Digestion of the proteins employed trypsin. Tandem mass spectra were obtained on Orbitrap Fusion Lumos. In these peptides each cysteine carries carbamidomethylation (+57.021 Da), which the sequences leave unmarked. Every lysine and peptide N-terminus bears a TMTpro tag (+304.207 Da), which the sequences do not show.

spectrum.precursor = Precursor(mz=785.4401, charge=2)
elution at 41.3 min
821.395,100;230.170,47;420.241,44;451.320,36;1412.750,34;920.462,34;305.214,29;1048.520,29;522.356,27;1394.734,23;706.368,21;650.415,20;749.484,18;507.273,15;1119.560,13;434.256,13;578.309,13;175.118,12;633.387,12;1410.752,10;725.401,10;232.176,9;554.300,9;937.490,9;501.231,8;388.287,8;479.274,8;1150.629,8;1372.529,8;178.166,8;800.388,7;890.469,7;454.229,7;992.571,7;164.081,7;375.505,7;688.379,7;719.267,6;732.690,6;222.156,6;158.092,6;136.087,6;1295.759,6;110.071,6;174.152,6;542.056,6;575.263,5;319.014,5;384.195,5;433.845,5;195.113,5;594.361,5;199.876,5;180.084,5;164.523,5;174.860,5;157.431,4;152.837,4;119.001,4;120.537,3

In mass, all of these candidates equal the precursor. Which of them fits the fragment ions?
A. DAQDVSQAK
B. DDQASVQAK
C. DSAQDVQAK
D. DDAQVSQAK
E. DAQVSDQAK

DSAQDVQAK, labeled C.

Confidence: 99%
Fragment ions: {"305.214": "whole tag", "420.241": "b1", "451.320": "y1", "479.274": "a2", "507.273": "b2", "522.356": "y2", "578.309": "b3", "633.387": "y3-NH3", "650.415": "y3", "706.368": "b4", "749.484": "y4", "821.395": "b5", "920.462": "b6", "992.571": "y6", "1048.520": "b7", "1119.560": "b8", "1150.629": "y8"}